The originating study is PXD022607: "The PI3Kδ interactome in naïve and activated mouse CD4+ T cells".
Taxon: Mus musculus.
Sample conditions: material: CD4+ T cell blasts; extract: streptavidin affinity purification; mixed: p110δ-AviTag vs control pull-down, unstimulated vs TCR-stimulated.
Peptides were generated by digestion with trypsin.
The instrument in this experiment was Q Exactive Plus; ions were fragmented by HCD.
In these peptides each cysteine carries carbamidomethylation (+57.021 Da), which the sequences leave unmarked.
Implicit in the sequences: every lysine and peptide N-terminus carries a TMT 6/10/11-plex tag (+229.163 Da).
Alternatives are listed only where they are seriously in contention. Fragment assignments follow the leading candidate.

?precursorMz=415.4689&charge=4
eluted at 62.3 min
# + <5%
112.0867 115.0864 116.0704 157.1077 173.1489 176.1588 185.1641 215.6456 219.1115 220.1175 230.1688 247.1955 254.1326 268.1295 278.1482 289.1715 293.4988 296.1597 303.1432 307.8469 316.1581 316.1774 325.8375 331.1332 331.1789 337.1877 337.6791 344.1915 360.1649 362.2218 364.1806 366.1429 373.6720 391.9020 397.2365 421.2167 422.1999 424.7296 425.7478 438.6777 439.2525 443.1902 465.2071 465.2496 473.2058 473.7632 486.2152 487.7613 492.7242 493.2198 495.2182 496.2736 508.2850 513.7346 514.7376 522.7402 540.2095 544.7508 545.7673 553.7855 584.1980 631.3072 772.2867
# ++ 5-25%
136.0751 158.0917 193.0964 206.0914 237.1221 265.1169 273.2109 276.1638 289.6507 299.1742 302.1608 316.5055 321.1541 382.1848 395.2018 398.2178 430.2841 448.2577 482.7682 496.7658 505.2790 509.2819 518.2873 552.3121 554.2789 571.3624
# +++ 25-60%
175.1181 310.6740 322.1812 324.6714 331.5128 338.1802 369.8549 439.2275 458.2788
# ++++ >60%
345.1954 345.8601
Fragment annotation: 175.1181 -> y1 +R, 338.1802 -> y2 +Y, 439.2275 -> y3 +T, 220.1175 -> y3++, 552.3121 -> y4 +I, 438.6777 -> y7++ +GND(ca), 495.2182 -> y8++ +I, 544.7508 -> y9++ +V, 345.1954 -> b1 +D, 458.2788 -> b2 +I, 571.3624 -> b3 +I, 157.1077 -> y1-H2O, 158.0917 -> y1-NH3, 321.1541 -> y2-NH3, 421.2167 -> y3-H2O, 422.1999 -> y3-NH3, 486.2152 -> y8-H2O++, 430.2841 -> a2, 112.0867 -> imm. R-NH3, 136.0751 -> imm. Y, 230.1688 -> cleaved tag
Top candidate: DIIVIGNDITYR and a calcium ion in place of two protons (+37.947 Da), position not fixed by the fragments (probable)